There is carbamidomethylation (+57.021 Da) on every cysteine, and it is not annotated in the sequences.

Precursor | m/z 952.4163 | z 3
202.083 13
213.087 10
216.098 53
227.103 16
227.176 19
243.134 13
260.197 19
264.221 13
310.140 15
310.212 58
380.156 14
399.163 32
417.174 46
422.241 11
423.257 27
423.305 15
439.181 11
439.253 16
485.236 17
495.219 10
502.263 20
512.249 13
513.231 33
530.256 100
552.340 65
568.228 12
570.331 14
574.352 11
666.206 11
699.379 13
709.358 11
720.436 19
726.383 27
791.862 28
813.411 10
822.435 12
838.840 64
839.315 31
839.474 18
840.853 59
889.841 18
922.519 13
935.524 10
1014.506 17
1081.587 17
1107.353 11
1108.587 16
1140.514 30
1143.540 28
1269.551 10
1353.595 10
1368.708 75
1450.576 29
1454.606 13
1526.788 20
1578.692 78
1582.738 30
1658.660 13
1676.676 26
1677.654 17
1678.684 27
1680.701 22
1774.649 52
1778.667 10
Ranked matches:
* NTSNIPVILEPET(+79.97)EES(+79.97)ENEFYIK, 0.99
PTMs: phosphorylation on T13 and phosphorylation on S16 | Explained intensity: 57% | Bonds covered: 12 of 22 | Source protein: Mis18-binding protein 1 (MIS18BP1, Q6P0N0) | Organism: Homo sapiens | Precursor neutral mass: 2854.227 Da | Order not fixed by the main ion series: N1-T2, S3-N4, P6-V7, L9-E10, E12-E17, I22-K23
Fragment matches: 202.083 SN internal, 216.098 b2, 227.103 EP internal, 227.176 IL internal, 243.134 LE internal, 260.197 y2, 310.212 IPV internal, 399.163 b4-H2O, 417.174 b4, 423.257 y3, 502.263 a5, 512.249 b5-H2O, 513.231 b5-NH3, 530.256 b5, 552.340 PVILE internal, 570.331 y4, 666.206 PET(+79.97)EE internal, 699.379 y5, 709.358 b7-NH3, 726.383 b7, 813.411 y6, 822.435 b8-NH3, 838.840 y13-H3PO4++, 839.315 y12++, 839.474 b8, 935.524 b9-NH3, 1081.587 b10, 1140.514 y9-H3PO4, 1269.551 y10-H3PO4, 1450.576 y11-H3PO4, 1676.676 y13-H3PO4, 1774.649 y13

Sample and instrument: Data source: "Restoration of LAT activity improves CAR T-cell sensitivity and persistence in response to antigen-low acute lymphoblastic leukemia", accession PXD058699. Sample origin: Homo sapiens. The digesting enzyme was trypsin. Data acquired on Q Exactive HF-X. These are deconvoluted peaks, so an ion of higher charge, the precursor included, can appear at its 1+ m/z.